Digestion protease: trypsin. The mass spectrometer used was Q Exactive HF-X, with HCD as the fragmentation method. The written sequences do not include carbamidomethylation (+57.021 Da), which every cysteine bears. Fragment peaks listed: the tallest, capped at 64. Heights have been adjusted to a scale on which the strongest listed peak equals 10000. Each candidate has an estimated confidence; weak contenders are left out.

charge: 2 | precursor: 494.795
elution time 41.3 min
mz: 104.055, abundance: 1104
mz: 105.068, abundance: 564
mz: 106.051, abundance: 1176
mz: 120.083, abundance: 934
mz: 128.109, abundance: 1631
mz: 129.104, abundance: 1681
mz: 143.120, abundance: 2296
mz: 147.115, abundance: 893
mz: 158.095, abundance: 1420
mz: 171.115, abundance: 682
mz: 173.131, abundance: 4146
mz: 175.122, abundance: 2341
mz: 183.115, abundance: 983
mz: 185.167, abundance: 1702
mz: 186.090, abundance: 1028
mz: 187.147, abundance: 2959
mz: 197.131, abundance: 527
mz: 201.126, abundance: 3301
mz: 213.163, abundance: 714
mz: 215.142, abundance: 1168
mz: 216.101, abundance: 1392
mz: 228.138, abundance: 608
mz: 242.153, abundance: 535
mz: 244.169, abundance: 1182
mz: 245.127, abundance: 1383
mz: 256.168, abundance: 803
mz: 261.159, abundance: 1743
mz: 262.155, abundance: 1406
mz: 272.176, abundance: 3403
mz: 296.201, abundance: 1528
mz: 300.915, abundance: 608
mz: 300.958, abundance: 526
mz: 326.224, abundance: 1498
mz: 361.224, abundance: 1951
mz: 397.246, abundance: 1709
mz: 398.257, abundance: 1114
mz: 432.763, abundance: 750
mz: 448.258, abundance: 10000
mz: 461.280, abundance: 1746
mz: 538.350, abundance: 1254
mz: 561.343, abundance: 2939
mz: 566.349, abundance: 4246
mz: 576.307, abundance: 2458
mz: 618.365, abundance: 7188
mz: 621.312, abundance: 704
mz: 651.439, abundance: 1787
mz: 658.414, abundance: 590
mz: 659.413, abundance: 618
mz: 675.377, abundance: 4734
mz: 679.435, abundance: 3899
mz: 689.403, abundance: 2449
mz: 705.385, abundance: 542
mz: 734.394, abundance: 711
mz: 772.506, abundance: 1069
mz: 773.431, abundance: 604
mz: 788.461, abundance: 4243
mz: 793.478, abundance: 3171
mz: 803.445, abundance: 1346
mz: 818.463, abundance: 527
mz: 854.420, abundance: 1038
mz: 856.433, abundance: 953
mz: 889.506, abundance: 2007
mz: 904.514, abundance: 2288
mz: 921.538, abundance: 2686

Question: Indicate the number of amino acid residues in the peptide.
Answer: Residue count: 9.

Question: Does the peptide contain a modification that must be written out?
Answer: No modifications to list.

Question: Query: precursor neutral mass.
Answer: The expression (m/z − 1.00728) × 2 evaluates to 987.575 Da.

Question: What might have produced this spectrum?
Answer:
1. VTIVDSLNK (prob. 0.99)

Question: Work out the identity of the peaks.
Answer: y1 at 147.115, y2 at 261.159, y4 at 461.280, y5 at 576.307, y6 at 675.377, y7 at 788.461, y8 at 889.506, b2 at 201.126, y1-H2O at 129.104, b2-H2O at 183.115, b3-H2O at 296.201, a2 at 173.131

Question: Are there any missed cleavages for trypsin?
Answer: Missed cleavages: none.

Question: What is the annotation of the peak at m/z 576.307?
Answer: The signal at m/z 576.307 is annotated y5: the last 5 residues (DSLNK), charge 1+.

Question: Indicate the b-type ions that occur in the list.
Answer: b2.

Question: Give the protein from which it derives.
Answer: Ribosomal RNA small subunit methyltransferase G (rsmG, A0A2R8A419, Carnobacterium divergens), residues 97 to 105 (not unique: other genes encoding it, 2).